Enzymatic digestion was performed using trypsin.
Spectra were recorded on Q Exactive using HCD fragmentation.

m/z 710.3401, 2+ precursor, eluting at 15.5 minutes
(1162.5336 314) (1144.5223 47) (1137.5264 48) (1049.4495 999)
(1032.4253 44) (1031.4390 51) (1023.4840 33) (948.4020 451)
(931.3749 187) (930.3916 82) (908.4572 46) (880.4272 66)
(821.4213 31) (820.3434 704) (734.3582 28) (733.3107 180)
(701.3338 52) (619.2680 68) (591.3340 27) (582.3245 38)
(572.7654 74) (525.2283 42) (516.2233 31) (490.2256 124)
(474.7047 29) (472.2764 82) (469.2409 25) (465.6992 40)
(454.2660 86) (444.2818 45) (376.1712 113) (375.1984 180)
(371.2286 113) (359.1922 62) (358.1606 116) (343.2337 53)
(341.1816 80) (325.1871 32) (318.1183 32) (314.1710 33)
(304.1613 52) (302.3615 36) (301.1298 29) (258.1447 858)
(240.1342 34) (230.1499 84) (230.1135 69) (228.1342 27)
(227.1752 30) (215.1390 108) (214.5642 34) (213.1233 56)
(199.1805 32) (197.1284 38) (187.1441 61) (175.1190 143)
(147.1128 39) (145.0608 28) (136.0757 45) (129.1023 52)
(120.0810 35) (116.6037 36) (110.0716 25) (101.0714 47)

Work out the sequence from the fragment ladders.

Precursor (2+) at m/z 710.3401: neutral mass 1418.666 Da.

y-ion series, C-terminus onward, starting at 19.018 (water plus a proton):
y1 175.1190: +156.1012 = R
y2 304.1613: +129.0423 = E
y3 375.1984: +71.0371 = A
y4 490.2256: +115.0272 = D
y5 619.2680: +129.0424 = E
y6 733.3107: +114.0427 = N
y7 820.3434: +87.0327 = S
y8 948.4020: +128.0586 = Q
y9 1049.4495: +101.0475 = T
y10 1162.5336: +113.0841 = L/I
Whole peptide (MH+) minus the last y ion: 257.14 = a gap (could be E + K, or R + T, in either order)

b ions in order from the N-terminus, measured from a proton (1.007):
b2 145.0608: +144.0535 = a gap (could be G + S, in either order)
b3 258.1447: +113.0839 = L/I
b4 371.2286: +113.0839 = L/I
b5 472.2764: +101.0478 = T

These steps get as far as <144.0535>LLTQSNEDAER, leaving the gaps open. Read L as L or I.

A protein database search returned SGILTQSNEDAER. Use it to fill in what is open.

The gap of 144.0535 is SG, calculated 144.053.
Whole peptide: calculated 1418.664 Da, measured 1418.666.

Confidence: 0.99
Interpreted peaks:
175.12	y1
304.16	y2
375.20	y3
490.23	y4
619.27	y5
733.31	y6
820.34	y7
948.40	y8
474.70	y8^2+
1049.45	y9
525.23	y9^2+
1162.53	y10
145.06	b2
258.14	b3
371.23	b4
472.28	b5
930.39	y8-18
931.37	y8-17
465.70	y8-18^2+
1031.44	y9-18
1032.43	y9-17
516.22	y9-18^2+
1144.52	y10-18
572.77	y10-18^2+
240.13	b3-18
454.27	b5-18
582.32	b6-18
230.15	a3
343.23	a4
444.28	a5
701.33	precursor-18^2+
187.14	internal LT-28
197.13	internal LT-18
199.18	internal IL-28
215.14	internal LT
227.18	internal IL
230.11	internal TQ
101.07	immonium Q